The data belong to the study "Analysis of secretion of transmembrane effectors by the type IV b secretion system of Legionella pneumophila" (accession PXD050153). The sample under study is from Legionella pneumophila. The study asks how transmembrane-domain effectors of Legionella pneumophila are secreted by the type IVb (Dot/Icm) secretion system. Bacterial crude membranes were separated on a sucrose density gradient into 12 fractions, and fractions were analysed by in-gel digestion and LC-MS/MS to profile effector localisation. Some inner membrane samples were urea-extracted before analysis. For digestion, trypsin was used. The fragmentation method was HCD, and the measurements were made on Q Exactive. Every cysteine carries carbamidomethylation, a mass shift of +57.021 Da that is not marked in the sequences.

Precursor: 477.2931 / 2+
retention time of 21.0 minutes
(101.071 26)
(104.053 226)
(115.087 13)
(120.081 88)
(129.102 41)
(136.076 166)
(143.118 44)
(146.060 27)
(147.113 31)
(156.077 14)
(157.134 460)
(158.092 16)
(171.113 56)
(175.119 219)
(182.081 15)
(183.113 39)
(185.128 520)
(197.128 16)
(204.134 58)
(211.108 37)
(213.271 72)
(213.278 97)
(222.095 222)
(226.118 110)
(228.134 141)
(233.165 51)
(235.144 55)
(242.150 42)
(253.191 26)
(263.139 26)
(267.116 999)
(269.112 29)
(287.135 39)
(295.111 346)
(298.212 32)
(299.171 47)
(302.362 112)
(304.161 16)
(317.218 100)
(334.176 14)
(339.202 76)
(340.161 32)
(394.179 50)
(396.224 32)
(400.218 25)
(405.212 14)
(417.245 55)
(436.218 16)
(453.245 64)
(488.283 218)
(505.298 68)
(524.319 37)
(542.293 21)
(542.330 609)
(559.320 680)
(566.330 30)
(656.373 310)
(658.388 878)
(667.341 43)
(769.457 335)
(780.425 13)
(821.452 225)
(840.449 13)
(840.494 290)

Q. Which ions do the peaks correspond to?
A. 147.113 is y1, 204.134 is y2, 317.218 is y3, 542.330 is y5, 656.373 is y6, 769.457 is y7, 840.494 is y8, 185.128 is b2, 298.212 is b3, 129.102 is y1-H2O, 157.134 is a2, 299.171 is int AIN, 339.202 is int PQL, 340.161 is int NPQ, 396.224 is int AINP, 453.245 is int INPQ, 101.071 is Q immonium

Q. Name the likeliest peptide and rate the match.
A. IAINPQLGK
Conf.: high, 99%

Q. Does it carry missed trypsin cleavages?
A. Count: 0.